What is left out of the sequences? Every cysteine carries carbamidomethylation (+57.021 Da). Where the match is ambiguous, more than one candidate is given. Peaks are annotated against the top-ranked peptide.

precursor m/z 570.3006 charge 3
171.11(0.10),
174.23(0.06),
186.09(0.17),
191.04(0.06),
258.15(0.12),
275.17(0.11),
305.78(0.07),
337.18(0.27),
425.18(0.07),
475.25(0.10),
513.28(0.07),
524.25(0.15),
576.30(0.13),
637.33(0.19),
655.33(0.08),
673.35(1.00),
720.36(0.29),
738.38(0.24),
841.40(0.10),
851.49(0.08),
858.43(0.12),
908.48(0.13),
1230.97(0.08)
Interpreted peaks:
275.17 → y2 +QK
475.25 → y4 +AE
576.30 → y5 +T
673.35 → y6 +P
337.18 → y6++
858.43 → y8 +GQ
524.25 → b5
637.33 → b6 +I
738.38 → b7 +T
908.48 → b9 +LG
258.15 → y2-NH3
720.36 → b7-H2O
171.11 → int. LG
186.09 → int. GQ
425.18 → int. SHAE
Candidates:
  VSHAEITLGQPTAEQK, probability 99%
Modifications: none
Monoisotopic mass: 1707.8792 Da
Error: +0.5 ppm
Protein: Uncharacterized protein (BV898_09756, A0A1W0WLN1)
Position in protein: 68-83
Measured neutral mass: 1707.880 Da

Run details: The study covers Ramazzottius varieornatus and Hypsibius exemplaris. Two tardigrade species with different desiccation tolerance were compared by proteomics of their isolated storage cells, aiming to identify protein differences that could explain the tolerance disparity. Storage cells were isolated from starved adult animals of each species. Recorded for this sample: material: storage cells; treatment: starved 48 h. Enzyme used for proteolysis: trypsin. These are HCD spectra acquired on Orbitrap Exploris 480.